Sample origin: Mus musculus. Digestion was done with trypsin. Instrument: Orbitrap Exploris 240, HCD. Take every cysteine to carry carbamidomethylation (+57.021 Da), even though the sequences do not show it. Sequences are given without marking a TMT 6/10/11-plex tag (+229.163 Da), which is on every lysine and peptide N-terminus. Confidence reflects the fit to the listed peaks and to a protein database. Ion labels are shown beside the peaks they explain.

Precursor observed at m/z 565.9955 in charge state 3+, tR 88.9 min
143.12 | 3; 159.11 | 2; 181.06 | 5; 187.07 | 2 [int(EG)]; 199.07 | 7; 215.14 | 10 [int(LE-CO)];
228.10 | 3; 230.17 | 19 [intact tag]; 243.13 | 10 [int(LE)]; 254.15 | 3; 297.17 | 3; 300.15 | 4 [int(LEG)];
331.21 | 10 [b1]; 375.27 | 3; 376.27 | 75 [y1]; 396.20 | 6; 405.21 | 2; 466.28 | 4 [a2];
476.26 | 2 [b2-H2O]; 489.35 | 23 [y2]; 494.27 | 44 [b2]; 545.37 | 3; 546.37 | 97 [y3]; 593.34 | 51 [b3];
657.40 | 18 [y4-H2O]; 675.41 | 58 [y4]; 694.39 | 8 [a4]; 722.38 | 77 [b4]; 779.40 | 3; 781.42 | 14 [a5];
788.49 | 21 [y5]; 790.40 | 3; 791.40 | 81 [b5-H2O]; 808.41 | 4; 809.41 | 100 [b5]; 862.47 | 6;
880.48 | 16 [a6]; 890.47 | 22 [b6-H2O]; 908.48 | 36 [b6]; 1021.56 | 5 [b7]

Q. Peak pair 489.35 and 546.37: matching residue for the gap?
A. A gap of 57.02 fits glycine (G), residue mass 57.02.

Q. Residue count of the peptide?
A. Peptide length = 11 residues.

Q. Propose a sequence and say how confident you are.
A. TYVESVLEGIK
Assignment confidence: 0.99

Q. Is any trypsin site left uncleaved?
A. Count: 0.